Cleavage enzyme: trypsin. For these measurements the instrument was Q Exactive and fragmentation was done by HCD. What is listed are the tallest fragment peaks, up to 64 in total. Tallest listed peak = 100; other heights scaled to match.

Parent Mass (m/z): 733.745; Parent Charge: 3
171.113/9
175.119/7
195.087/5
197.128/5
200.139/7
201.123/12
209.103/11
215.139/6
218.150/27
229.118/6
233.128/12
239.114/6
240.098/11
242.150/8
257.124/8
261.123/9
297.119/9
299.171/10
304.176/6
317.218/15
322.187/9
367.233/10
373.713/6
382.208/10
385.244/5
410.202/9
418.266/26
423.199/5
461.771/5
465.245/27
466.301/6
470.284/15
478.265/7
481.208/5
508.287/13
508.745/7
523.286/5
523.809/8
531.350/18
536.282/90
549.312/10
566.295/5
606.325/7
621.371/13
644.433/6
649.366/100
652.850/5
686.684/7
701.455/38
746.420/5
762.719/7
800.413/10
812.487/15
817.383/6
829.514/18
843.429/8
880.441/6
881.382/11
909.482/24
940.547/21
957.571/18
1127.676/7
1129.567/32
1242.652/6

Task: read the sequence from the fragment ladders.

The 3+ precursor ion, m/z 733.745, has neutral mass 2198.213 Da.

y-ion series, C-terminus onward, starting at 19.018 (water plus a proton):
y2 218.150: +199.132 = maybe A + K; order not shown
y3 317.218: +99.068 = V
y4 418.266: +101.048 = T
y5 531.350: +113.084 = L/I
y6 644.433: +113.083 = L/I
y7 701.455: +57.022 = G
y8 829.514: +128.059 = Q
y9 957.571: +128.057 = Q
y11 1127.676: +170.105 = maybe A + V, or G + L/I; order not shown
Step from the final y ion to the whole peptide (MH+): 1071.54 = a gap of unknown composition

Beginning at a proton (1.007), read the b ions from the N-terminus:
b2 229.118: +228.111 = maybe D + L/I, or E + V, or M + P; order not shown
b4 465.245: +236.127 = maybe H + V; order not shown
b5 536.282: +71.037 = A
b6 649.366: +113.084 = L/I
b7 746.420: +97.054 = P
b8 909.482: +163.062 = Y
b10 1129.567: +220.085 = maybe G + Y; order not shown
b11 1242.652: +113.085 = L/I

From b 909.482, y 1127.676 and the neutral mass: 163.07 = Y
From b 1129.567, y 1127.676 and the neutral mass: 57.02 = G

These steps get as far as <gap 228.111><gap 236.127>ALPYYGLQQGLLTV<gap 199.132>, leaving the gaps open. Each L may be isoleucine.

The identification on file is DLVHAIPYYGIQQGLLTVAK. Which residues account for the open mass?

- DL: calculated 228.111, observed 228.111
- VH: calculated 236.127, observed 236.127
- AK: calculated 199.132, observed 199.132
Peptide mass: 2198.210 Da (calculated).

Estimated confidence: 0.99
Assigned peaks: internal GI 171.113; internal LT-H2O 197.128; y(2)-H2O 200.139; a(2) 201.123; internal HA 209.103; internal LT 215.139; y(2) 218.150; b(2) 229.118; b(4) 2+ 233.128; internal IQ 242.150; internal QQ 257.124; internal PY 261.123; internal GIQ 299.171; y(3) 317.218; internal HAI 322.187; b(7) 2+ 373.713; internal GLLT 385.244; y(4) 418.266; b(4) 465.245; y(9)-H2O 2+ 470.284; internal PYYG 481.208; a(5) 508.287; y(5) 531.350; b(5) 536.282; a(6) 621.371; y(6) 644.433; b(6) 649.366; y(7) 701.455; b(7) 746.420; y(8)-NH3 812.487; y(8) 829.514; b(8) 909.482; y(9)-NH3 940.547; y(9) 957.571; y(11) 1127.676; b(10) 1129.567; b(11) 1242.652